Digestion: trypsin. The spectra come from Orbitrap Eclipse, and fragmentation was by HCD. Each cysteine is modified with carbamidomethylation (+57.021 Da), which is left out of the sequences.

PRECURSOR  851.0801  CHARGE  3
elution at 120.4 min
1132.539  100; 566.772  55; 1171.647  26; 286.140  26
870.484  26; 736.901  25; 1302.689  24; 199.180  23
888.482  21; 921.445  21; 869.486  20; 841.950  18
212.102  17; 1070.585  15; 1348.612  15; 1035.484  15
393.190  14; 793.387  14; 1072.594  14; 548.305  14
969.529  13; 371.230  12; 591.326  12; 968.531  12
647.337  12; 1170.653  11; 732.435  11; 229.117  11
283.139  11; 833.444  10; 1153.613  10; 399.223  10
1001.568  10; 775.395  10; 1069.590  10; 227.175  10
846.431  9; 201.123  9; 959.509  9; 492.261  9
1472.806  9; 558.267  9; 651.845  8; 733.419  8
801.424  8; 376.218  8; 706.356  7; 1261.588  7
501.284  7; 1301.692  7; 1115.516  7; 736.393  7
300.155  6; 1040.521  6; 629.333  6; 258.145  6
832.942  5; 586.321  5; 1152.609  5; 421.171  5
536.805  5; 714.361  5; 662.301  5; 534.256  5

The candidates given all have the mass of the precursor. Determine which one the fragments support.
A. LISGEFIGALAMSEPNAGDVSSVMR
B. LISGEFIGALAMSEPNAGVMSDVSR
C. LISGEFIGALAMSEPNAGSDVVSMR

Best fit: C

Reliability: good, 90%
Fragment matches: 199.180 (a2+), 201.123 (int IS), 212.102 (int PN), 227.175 (b2+), 258.145 (int ISG), 283.139 (int PNA), 371.230 (b4+), 393.190 (y3+), 421.171 (int SGEF), 492.261 (y4+), 558.267 (y11-NH3++), 566.772 (y11++), 591.326 (y5+), 629.333 (b6-H2O+), 647.337 (b6+), 706.356 (y6+), 793.387 (y7+), 870.484 (b9-H2O+), 888.482 (b9+), 921.445 (y9+), 1001.568 (b10+), 1035.484 (y10+), 1072.594 (b11+), 1115.516 (y11-NH3+), 1132.539 (y11+), 1261.588 (y12+), 1348.612 (y13+)